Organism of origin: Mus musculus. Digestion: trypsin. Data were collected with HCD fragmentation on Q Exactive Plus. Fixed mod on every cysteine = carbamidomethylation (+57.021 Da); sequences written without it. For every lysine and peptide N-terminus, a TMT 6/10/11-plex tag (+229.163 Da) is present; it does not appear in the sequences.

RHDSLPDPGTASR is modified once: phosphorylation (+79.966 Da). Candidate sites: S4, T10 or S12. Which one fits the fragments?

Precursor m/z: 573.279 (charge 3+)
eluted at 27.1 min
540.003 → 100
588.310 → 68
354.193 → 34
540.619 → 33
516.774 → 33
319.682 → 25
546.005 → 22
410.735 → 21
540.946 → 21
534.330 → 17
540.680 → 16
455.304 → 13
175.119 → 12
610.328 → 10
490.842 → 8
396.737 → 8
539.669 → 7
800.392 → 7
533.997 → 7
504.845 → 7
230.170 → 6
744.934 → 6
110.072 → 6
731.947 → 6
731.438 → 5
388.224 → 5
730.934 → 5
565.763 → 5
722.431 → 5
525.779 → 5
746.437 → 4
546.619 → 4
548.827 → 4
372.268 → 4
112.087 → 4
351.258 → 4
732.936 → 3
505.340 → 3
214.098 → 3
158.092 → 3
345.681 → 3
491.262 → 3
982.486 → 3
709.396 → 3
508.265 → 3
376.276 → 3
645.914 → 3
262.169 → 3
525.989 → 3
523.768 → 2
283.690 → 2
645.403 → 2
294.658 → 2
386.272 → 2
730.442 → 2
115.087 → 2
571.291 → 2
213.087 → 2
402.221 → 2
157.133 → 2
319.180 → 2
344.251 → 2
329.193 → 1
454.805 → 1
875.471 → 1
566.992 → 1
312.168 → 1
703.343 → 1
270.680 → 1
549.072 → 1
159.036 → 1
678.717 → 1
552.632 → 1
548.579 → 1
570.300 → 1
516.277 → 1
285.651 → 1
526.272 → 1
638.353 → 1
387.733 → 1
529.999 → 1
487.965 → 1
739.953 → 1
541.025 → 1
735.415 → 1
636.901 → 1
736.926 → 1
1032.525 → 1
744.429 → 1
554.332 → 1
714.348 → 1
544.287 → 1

Fits S4, not T10: b7^2 at 565.763, y6 at 588.310 and y8 at 800.392. The ions b7^2 at 565.763, y6 at 588.310 and y8 at 800.392 fit S4 and not S12. Answer: S4 (RHDS[Phospho]LPDPGTASR).

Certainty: very high, 99%
Marked peaks:
175.12,y1
491.26,y5
588.31,y6
294.66,y6^2
703.34,y7
800.39,y8
386.27,b1
262.17,b2^2
638.35,b3
319.68,b3^2
565.76,b7^2
158.09,y1-17
570.30,y6-18
285.65,y6-18^2
354.19,b4-98^2
410.74,b5-98^2
516.77,b7-98^2
540.62,parent-98^3
213.09,PD internal
110.07,immonium H
112.09,immonium R-17
230.17,tag ion